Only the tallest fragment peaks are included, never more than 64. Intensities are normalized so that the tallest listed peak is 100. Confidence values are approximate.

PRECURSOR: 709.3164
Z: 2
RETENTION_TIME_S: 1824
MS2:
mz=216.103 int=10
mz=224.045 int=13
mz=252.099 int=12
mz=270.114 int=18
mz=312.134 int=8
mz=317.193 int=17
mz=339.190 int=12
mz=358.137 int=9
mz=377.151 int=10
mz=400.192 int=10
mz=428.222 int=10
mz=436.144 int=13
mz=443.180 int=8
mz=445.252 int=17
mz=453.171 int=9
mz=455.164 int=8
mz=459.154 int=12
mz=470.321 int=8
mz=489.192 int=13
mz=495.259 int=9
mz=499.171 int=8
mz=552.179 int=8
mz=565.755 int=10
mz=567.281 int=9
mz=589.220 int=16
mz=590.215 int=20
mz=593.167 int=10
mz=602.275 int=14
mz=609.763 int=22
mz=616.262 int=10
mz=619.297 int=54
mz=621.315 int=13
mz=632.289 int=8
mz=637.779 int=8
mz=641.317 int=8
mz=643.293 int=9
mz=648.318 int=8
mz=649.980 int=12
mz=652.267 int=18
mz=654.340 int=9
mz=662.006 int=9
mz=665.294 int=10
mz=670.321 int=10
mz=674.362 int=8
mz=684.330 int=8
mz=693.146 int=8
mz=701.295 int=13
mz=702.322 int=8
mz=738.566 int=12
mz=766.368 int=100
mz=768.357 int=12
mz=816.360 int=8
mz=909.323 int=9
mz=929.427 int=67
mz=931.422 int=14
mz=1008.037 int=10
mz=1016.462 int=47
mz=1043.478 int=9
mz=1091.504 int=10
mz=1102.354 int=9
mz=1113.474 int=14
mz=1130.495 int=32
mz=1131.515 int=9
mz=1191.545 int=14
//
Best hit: ASENSYFC[Propionamide]QAAR (confidence 99%)
Formula: C59H88N18O21S
Calculated mass: 1416.6092 Da
Mass error: +6.4 ppm
Share of listed intensity explained: 42%
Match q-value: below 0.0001
Protein: Probable E3 ubiquitin-protein ligase HECTD4 (HECTD4, Q9Y4D8)
Protein's organism: Homo sapiens
Observed mass: 1416.618 Da
Labelled peaks: 317.19 y3, 428.22 y4-NH3, 445.25 y4, 489.19 b5, 565.76 y9++, 602.28 y5-NH3, 619.30 y5, 766.37 y6, 929.43 y7, 1016.46 y8, 1113.47 y9-NH3, 1130.50 y9

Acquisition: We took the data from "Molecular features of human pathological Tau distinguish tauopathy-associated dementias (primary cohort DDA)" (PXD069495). Biological source: Homo sapiens. Sample conditions: material: cerebral cortex; clinical group: chronic traumatic encephalopathy; extract: sarkosyl-insoluble fraction. Digested with trypsin. Which instrument? timsTOF Pro.